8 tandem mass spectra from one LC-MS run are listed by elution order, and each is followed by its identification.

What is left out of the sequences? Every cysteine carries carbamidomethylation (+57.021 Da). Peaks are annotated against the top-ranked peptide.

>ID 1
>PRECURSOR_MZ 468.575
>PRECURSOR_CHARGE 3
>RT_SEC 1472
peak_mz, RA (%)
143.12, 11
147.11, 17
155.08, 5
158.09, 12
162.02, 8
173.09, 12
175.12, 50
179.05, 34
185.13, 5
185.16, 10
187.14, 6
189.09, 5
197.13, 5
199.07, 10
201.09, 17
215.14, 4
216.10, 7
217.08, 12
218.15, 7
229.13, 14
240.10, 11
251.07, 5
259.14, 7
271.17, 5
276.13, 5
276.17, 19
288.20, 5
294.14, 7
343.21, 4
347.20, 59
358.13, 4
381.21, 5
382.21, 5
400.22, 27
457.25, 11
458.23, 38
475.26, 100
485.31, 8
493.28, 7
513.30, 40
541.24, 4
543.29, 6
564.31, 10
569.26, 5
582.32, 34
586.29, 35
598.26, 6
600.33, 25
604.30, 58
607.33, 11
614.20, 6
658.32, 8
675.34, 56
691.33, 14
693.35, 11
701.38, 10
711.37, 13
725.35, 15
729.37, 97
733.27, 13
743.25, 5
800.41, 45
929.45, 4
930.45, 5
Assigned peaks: y1 (175.12) | y2 (276.17) | y3 (347.20) | y4 (475.26) | y5 (604.30) | y6 (675.34) | b2 (271.17) | b3 (400.22) | b4 (513.30) | b5 (600.33) | b6 (729.37) | b7 (800.41) | b8 (929.45) | y1-NH3 (158.09) | y2-NH3 (259.14) | y4-H2O (457.25) | y4-NH3 (458.23) | y4-H2O^2+ (229.13) | y5-H2O (586.29) | y5-NH3^2+ (294.14) | b3-H2O (382.21) | b5-H2O (582.32) | b6-H2O (711.37) | a4 (485.31) | a6 (701.38) | internal-AT-H2O (155.08) | internal-AT (173.09) | internal-SE-CO (189.09) | internal-SE-H2O (199.07) | internal-EA (201.09) | internal-SE (217.08)
Peptide: K(+14.02)QELSEAEQATR, 0.90

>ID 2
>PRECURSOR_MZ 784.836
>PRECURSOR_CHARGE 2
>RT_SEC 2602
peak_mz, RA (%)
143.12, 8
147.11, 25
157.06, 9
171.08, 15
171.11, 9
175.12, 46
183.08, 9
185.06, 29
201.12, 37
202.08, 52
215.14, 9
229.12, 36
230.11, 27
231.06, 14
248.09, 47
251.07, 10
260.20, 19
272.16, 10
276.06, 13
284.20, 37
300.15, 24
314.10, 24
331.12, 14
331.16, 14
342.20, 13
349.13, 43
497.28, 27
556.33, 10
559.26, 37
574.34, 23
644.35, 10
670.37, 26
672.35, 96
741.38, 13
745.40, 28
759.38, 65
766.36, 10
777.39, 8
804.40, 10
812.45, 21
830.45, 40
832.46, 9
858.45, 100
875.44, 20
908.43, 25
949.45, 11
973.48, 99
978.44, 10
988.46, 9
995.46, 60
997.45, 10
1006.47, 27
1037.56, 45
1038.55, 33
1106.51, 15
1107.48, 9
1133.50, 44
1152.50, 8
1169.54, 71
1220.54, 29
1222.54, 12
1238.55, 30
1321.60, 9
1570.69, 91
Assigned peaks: y1 (147.11) | y2 (260.20) | y4 (574.34) | y6 (745.40) | y7 (908.43) | y8 (995.46) | y10 (1238.55) | b2 (202.08) | b3 (331.12) | y8-NH3 (978.44) | y9-NH3 (1106.51) | y10-H2O (1220.54) | b2-NH3 (185.06) | b3-NH3 (314.10)
Peptide: SNEDQSM(+31.99)GNWQIK, 0.90

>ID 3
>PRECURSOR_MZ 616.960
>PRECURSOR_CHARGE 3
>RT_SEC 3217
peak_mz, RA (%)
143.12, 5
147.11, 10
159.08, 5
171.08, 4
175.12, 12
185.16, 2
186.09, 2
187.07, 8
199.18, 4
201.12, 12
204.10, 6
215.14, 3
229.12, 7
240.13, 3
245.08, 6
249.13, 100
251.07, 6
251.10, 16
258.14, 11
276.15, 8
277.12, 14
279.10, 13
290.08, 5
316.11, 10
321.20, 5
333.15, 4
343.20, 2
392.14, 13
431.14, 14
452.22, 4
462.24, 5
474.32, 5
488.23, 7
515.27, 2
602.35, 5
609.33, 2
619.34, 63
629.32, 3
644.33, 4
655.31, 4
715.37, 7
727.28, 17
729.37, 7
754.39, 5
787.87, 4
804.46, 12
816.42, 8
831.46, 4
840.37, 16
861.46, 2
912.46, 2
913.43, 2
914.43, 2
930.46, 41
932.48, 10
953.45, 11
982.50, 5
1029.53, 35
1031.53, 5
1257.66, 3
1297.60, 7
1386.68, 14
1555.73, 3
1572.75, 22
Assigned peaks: y1 (147.11) | y2 (276.15) | y4 (488.23) | y5 (644.33) | y6 (715.37) | y7 (816.42) | y8 (930.46) | y9 (1029.53) | y9^2+ (515.27) | y11^2+ (629.32) | y12 (1386.68) | y13^2+ (729.37) | y14 (1572.75) | b2 (277.12) | b3 (392.14) | y2-H2O (258.14) | y8-H2O (912.46) | y8-NH3 (913.43) | a2 (249.13) | internal-DA-CO (159.08) | internal-DA (187.07) | internal-LD-CO (201.12) | internal-LD (229.12) | internal-ED (245.08) | internal-DAE (316.11) | internal-DAED (431.14) | y8-NH3 13C (914.43)
Peptide: M(+31.99)LDAEDIVNTARPDEK, 0.85

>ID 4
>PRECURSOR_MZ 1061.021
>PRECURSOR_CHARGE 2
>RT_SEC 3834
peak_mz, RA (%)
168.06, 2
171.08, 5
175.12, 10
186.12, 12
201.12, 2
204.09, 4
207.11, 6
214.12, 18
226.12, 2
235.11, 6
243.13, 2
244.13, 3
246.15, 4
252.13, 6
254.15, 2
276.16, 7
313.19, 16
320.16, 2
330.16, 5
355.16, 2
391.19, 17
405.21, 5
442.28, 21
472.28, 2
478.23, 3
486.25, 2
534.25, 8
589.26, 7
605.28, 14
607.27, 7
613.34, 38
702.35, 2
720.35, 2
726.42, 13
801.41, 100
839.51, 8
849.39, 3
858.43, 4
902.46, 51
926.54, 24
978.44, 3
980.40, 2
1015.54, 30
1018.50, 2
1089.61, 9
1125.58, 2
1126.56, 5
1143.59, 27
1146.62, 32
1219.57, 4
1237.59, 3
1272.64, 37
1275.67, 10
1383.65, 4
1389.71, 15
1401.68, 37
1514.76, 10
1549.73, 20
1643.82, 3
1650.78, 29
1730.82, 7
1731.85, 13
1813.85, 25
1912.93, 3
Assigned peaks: y1 (175.12) | y2 (276.16) | y3 (405.21) | y4 (534.25) | y5 (605.28) | y7 (801.41) | y8 (902.46) | y9 (1015.54) | y10 (1143.59) | y11 (1272.64) | y12 (1401.68) | y13 (1514.76) | y14 (1643.82) | y15 (1730.82) | b2 (235.11) | b3 (391.19) | b4 (478.23) | b5 (607.27) | b6 (720.35) | b7 (849.39) | b8 (978.44) | b10 (1219.57) | y10-H2O (1125.58) | y10-NH3 (1126.56) | y12-H2O (1383.65) | b5-H2O (589.26) | b6-H2O (702.35) | a2 (207.11) | internal-K(+27.99)S-H2O (226.12) | internal-EL (243.13) | internal-K(+27.99)S (244.13) | internal-YK(+27.99) (320.16) | internal-SEL (330.16) | internal-K(+27.99)SEL (486.25)
Peptide: AYK(+27.99)SELEEQLTPVAEETR, 0.90

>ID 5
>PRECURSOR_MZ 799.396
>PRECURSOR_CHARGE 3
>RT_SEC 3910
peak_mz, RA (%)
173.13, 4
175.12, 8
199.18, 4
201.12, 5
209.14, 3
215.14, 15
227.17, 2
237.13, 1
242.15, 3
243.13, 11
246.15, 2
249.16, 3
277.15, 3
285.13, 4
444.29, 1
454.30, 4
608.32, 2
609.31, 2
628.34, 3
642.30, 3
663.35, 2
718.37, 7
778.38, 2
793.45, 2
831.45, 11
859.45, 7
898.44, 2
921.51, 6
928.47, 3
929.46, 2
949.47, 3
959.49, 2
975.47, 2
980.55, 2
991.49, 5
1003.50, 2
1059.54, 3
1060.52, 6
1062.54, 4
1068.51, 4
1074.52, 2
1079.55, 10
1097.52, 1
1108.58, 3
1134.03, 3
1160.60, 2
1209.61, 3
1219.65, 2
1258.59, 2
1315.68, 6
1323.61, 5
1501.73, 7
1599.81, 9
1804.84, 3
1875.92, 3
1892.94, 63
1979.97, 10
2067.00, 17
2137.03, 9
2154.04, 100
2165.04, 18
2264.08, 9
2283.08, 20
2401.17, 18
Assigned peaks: y1 (175.12) | y2 (246.15) | y4 (444.29) | y6 (718.37) | y7 (831.45) | y10 (1160.60) | y16^2+ (898.44) | y17 (1892.94) | y18 (1979.97) | y19 (2067.00) | y20 (2154.04) | y21 (2283.08) | b2 (243.13) | y8-H2O (928.47) | y8-NH3 (929.46) | y17-NH3 (1875.92) | y20-NH3 (2137.03) | y20-H2O^2+ (1068.51) | a2 (215.14) | internal-TV-CO (173.13) | internal-TV (201.12)
Peptide: IESSSPTVVEGQTLDLNCVVAR with a sodium ion in place of a proton (+21.982 Da); the site is not settled, 0.90

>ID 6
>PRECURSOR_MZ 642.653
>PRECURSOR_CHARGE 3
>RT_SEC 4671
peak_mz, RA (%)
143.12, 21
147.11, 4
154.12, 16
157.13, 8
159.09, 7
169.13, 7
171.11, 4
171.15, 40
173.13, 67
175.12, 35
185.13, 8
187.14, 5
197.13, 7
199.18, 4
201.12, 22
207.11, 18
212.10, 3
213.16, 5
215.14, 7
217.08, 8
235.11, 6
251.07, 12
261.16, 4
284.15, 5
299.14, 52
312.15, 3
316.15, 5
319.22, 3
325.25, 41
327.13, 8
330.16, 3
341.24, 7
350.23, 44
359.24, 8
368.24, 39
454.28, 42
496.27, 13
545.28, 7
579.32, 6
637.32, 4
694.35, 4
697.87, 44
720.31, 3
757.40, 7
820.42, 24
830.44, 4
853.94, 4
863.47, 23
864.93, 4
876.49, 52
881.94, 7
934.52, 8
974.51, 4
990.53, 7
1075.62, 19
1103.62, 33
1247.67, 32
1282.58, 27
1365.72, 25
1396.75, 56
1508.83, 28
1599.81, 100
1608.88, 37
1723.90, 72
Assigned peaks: y1 (175.12) | y3 (359.24) | y5 (637.32) | y7 (876.49) | y8 (990.53) | y9 (1103.62) | y11 (1365.72) | y13 (1599.81) | y14^2+ (881.94) | b2 (327.13) | a2 (299.14)
Peptide: YYSFFDLNPK(+14.02)YDAIR, 0.85

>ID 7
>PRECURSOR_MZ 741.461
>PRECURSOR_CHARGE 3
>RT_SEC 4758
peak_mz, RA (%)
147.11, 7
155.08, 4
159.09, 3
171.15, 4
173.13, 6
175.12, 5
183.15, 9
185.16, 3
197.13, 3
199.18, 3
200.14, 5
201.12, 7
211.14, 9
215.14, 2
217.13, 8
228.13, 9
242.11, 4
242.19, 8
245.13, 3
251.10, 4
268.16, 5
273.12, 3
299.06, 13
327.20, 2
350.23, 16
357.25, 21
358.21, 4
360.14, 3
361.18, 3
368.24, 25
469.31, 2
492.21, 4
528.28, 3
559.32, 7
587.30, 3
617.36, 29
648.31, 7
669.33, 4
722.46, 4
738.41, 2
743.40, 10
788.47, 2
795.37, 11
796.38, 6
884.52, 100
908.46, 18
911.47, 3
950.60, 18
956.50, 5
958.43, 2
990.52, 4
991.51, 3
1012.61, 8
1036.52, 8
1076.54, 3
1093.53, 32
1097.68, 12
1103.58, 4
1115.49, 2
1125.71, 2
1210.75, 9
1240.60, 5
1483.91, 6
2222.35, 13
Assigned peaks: y1 (147.11) | y3 (357.25) | y5 (617.36) | y8 (884.52) | y9 (1012.61) | y10 (1125.71) | b2 (242.19) | b4 (469.31) | b9 (950.60) | b10 (1097.68) | b11 (1210.75) | b7-H2O (722.46) | internal-PG (155.08) | internal-PL-CO (183.15) | internal-LN-CO (200.14) | internal-PL (211.14) | internal-LN (228.13) | internal-PGI (268.16) | internal-NLV (327.20) | internal-PLF (358.21) | internal-PGIPY (528.28)
Peptide: KLNLVATPLFLKPGIPYPIK, 0.90

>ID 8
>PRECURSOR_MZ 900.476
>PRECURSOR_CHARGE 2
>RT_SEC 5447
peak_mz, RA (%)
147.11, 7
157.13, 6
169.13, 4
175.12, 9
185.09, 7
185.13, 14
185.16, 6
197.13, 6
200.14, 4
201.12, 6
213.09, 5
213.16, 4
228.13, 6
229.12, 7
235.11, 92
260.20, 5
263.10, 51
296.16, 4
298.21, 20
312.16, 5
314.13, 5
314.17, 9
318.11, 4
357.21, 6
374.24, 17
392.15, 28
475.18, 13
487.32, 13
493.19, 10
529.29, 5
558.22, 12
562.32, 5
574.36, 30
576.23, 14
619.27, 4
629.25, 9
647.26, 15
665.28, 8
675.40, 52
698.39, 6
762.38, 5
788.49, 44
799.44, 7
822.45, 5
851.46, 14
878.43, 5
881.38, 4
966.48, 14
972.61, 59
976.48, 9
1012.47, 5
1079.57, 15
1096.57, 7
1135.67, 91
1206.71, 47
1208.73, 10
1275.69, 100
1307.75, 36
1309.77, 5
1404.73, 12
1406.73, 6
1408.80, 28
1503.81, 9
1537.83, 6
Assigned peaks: y1 (147.11) | y2 (260.20) | y3 (374.24) | y4 (487.32) | y5 (574.36) | y6 (675.40) | y7 (788.49) | y9 (972.61) | y10 (1135.67) | y11 (1206.71) | y12 (1307.75) | y13 (1408.80) | y14 (1537.83) | b2 (263.10) | b3 (392.15) | b4 (493.19) | b6 (665.28) | b9 (1012.47) | y3-NH3 (357.21) | b4-H2O (475.18) | b5-H2O (576.23) | b6-H2O (647.26) | b8-H2O (881.38) | a2 (235.11) | internal-AL-CO (157.13) | internal-AL (185.13) | internal-LN-CO (200.14) | internal-SL (201.12) | internal-LN (228.13) | internal-VE (229.12) | internal-ALL (298.21)
Peptide: M(+31.99)VETTAYALLTSLNLK, 0.85

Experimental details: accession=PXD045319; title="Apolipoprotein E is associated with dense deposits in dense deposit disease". organism=Homo sapiens. FFPE kidney sections; glomeruli laser-microdissected, heat-extracted in Tris/zwittergent, reduced (TCEP), alkylated, trypsin/LysC digested; nanoLC C18 80-min gradient, DDA on Orbitrap Exploris 480 or Q Exactive HF. Sample conditions: material: laser-microdissected glomeruli (FFPE kidney biopsy); clinical group: dense deposit disease. Proteolysis: trypsin.